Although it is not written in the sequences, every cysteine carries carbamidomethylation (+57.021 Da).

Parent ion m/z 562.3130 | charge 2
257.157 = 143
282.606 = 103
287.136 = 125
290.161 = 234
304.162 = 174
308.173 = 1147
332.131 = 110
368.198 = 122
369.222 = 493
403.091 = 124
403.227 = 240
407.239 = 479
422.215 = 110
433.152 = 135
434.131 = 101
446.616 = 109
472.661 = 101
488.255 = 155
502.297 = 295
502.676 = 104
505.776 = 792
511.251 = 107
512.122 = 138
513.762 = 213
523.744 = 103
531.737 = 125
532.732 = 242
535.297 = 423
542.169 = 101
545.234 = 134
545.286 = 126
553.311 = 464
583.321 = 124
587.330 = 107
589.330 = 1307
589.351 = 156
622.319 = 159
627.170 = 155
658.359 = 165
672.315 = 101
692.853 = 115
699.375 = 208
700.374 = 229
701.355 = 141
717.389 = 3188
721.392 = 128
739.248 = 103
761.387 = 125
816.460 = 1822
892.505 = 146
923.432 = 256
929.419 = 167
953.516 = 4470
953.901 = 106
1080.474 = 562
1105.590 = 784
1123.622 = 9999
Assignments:
304.162 → y2 +ER
403.227 → y3 +V
502.297 → y4 +V
589.330 → y5 +S
717.389 → y6 +Q
816.460 → y7 +V
953.516 → y8 +H
505.776 → y9++ +G
308.173 → b3 +LGH
407.239 → b4 +V
535.297 → b5 +Q
622.319 → b6 +S
721.392 → b7 +V
287.136 → y2-NH3
699.375 → y6-H2O
700.374 → y6-NH3
290.161 → b3-H2O
553.311 → precursor-H2O++
1123.622 → precursor
422.215 → GHVQ internal
First choice: LGHVQSVVER 99%
Modifications: none; Monoisotopic mass: 1122.6146 Da; Intensity explained: 80%; Bonds covered: 8 of 9; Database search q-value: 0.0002; Protein's organism: Caulobacter vibrioides; Neutral mass: 1122.611 Da; Cleavage: one end was not made by the enzyme

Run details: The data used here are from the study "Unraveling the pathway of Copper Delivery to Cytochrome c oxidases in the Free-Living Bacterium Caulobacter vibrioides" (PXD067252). Sample species: Caulobacter vibrioides NA1000. Recorded for this sample: strain: NA1000; material: whole cells. The peptides result from digestion with trypsin. Tandem mass spectra were obtained on timsTOF Pro.